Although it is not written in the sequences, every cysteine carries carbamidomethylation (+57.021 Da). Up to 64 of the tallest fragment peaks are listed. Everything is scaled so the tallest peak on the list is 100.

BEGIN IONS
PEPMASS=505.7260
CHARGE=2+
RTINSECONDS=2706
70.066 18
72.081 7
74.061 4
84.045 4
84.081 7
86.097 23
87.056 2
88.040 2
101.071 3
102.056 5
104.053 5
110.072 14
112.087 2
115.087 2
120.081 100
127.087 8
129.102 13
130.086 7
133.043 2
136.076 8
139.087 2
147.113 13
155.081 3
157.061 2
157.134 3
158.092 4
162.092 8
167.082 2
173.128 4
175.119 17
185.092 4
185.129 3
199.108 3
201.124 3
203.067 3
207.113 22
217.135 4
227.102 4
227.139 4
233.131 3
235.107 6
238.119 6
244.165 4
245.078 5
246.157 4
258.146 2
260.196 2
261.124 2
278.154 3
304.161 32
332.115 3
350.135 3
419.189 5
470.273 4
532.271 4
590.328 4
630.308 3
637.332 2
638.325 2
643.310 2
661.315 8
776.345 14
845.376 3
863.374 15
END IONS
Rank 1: FSDEIDER
Assignment confidence: high, 99%
Alternatives: none
Modified residues: none
Formula: C42H63N11O18
Theoretical neutral mass: 1009.4353 Da
Error: +2.2 ppm
Cleavages seen: 7 of 7
Protein match: Peptidyl-prolyl cis-trans isomerase (cyn-12, Q18445)
Position in protein: 80-87
Protein's organism: Caenorhabditis elegans
Residues whose order the peaks leave open: none
Identified fragments: 120.081 F immonium, 304.161 y2+, 86.097 L/I immonium, 207.113 a2+, 175.119 y1+, 863.374 y7+, 776.345 y6+, 661.315 y5+, 235.107 b2+, 419.189 y3+, 245.078 internal DE, 102.056 E immonium, 532.271 y4+, 158.092 y1-NH3+, 84.045 E-H2O immonium, 203.067 internal SD, 350.135 b3+, 643.310 y5-H2O+, 88.040 D immonium, 112.087 R-NH3 immonium

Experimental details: The study covers Caenorhabditis elegans and Homo sapiens. Digested with trypsin. Spectra were acquired by HCD fragmentation; the instrument was Q Exactive HF.